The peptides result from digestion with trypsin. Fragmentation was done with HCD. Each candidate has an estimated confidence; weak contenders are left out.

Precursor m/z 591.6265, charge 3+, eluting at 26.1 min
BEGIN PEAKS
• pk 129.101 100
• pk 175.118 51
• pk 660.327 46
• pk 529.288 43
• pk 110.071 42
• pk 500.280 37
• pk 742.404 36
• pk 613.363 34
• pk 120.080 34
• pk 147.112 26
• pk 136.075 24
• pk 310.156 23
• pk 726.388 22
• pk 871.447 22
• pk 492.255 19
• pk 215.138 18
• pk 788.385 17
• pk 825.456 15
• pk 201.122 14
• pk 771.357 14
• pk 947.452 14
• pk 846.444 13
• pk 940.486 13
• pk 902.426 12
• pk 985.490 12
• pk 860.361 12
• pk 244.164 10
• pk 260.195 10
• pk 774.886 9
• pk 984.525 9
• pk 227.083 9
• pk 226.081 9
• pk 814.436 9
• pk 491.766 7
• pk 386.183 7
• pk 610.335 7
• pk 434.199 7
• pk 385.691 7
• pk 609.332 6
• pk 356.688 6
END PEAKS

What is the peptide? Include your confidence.
1. TRLELEENQMK(bio)R (90%)

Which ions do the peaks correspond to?
175.118 is y1 | 660.327 is y3 | 529.288 is y2 | 500.280 is b4 | 742.404 is b6 | 613.363 is b5 | 871.447 is b7 | 788.385 is y4 | 771.357 is y4-NH3 | 902.426 is y5 | 985.490 is b8 | 386.183 is y4-NH3^2+